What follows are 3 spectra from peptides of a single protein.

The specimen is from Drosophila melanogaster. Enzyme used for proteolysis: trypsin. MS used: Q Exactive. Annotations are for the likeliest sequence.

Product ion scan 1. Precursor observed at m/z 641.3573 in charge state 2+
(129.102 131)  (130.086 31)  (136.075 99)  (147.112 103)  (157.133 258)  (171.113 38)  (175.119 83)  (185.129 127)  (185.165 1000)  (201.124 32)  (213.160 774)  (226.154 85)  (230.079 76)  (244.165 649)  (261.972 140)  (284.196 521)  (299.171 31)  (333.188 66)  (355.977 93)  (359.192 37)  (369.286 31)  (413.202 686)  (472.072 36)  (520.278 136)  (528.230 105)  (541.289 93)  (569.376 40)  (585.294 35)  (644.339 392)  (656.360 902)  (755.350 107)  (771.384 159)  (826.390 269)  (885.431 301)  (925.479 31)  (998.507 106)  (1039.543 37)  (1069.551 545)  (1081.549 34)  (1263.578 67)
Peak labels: 147.112: y1; 244.165: y2; 359.192: y3; 656.360: y6; 771.384: y7; 885.431: y8; 998.507: y9; 1069.551: y10; 213.160: b2; 284.196: b3; 129.102: y1-H2O; 130.086: y1-NH3; 226.154: y2-H2O; 185.165: a2; 157.133: internal AI-CO; 171.113: internal VA; 185.129: internal AI; 201.124: internal SL; 230.079: internal ND; 299.171: internal AIN; 413.202: internal DPSL
Candidate: IVAINDPSLDPK
Confidence: 99%

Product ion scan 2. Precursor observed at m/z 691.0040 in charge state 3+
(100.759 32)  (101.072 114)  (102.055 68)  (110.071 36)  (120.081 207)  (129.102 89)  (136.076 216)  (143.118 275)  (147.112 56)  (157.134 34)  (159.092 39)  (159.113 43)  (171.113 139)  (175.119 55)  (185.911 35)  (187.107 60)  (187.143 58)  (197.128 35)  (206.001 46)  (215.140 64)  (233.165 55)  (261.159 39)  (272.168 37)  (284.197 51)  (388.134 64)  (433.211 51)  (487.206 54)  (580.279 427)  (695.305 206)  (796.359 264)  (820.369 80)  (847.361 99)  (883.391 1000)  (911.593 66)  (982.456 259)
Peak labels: 175.119: y1; 433.211: y4; 580.279: y5; 695.305: y6; 796.359: y7; 883.391: y8; 982.456: y9; 171.113: b2; 284.197: b3; 143.118: a2; 159.113: internal VS-CO; 187.107: internal VS; 388.134: internal EEE; 487.206: internal VEEE; 102.055: Imm-E; 120.081: Imm-F; 136.076: Imm-Y
Candidate: GILGYVEEEVVSTDFNGSR
Confidence: 99%

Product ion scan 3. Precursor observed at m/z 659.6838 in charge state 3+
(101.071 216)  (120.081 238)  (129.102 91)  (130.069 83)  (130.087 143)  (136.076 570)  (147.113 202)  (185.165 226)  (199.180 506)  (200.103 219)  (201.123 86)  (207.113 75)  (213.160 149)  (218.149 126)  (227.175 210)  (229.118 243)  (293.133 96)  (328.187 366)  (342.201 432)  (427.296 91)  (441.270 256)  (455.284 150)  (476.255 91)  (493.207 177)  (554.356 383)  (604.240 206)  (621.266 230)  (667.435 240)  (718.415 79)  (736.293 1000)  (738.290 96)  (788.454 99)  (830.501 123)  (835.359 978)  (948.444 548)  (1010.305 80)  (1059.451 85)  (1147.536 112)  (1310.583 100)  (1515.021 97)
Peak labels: 147.113: y1; 218.149: y2; 493.207: y4; 621.266: y5; 736.293: y6; 835.359: y7; 948.444: y8; 1147.536: y10; 227.175: b2; 342.201: b3; 455.284: b4; 554.356: b5; 667.435: b6; 830.501: b7; 129.102: y1-H2O; 130.087: y1-NH3; 201.123: y2-NH3; 604.240: y5-NH3; 199.180: a2; 185.165: internal LV-CO; 200.103: internal AQ; 213.160: internal LV; 229.118: internal LD; 328.187: internal DLV; 441.270: internal LDLV; 101.071: Imm-Q; 136.076: Imm-Y
Candidate: LLDLVLYAQLVDQC(cam)DAK
Confidence: 99%

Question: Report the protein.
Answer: Glyceraldehyde-3-phosphate dehydrogenase (Gapdh3, Q7JY07).

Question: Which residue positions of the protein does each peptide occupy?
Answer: IVAINDPSLDPK (28-39), GILGYVEEEVVSTDFNGSR (270-288), LLDLVLYAQLVDQCDAK (322-338).

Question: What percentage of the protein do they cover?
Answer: 48 of 343 amino acid residues (14%).